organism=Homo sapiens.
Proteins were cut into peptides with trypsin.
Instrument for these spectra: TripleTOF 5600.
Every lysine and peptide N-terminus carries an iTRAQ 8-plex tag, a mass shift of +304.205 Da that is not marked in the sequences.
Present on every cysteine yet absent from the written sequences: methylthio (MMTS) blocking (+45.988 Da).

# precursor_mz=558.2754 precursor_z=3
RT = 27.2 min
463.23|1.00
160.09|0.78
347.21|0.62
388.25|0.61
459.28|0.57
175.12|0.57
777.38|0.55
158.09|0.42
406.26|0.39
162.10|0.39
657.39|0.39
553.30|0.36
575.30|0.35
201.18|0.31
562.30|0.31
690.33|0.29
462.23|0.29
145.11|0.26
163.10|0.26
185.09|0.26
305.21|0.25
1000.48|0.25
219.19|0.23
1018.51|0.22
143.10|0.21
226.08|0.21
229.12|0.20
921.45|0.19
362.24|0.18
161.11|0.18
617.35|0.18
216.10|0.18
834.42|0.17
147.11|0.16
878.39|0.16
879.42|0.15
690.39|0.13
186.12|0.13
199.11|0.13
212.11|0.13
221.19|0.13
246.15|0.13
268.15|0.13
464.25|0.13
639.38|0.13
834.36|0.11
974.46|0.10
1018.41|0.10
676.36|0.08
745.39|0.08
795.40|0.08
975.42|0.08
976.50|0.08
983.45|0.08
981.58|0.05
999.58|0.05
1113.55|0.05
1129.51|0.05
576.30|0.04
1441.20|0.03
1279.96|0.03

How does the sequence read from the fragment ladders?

The precursor, m/z 558.2754 with charge state 3+, has neutral mass 1671.804 Da.

y ions, from the C-terminus, starting at water plus a proton (19.018):
y1 175.12: +156.10 = R
y2 246.15: +71.03 = A
y3 347.21: +101.06 = T
y4 462.23: +115.02 = D
y5 575.30: +113.07 = L/I
y6 690.33: +115.03 = D
y7 777.38: +87.05 = S
Delta (MH+ - last y): 895.43 = a gap, left open

b-ion ladder, read starting at the N-terminus, from a single proton (1.007):
b1 406.26: +405.25 = T with the terminal +304.21
b2 553.30: +147.04 = M(+15.99)
b4 795.40: +242.10 = a gap that could be N + Q

b 795.40 plus y 777.38 differs from the neutral mass plus two protons by 101.04 = T

Partial sequence: TM[Oxidation][242.10]TSDLDTAR. Each L may be isoleucine.

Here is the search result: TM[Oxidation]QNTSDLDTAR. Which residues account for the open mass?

QN weighs 242.102, for the gap of 242.10.
The peptide's calculated mass is 1671.804 Da.

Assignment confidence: 99%
Annotation: {"347.21": "y3", "175.12": "y1", "777.38": "y7", "406.26": "b1", "553.30": "b2", "575.30": "y5", "690.33": "y6", "462.23": "y4", "617.35": "b3-CH4SO", "879.42": "b5-NH3", "246.15": "y2", "974.46": "y9-H2O", "795.40": "b4", "975.42": "y9-NH3"}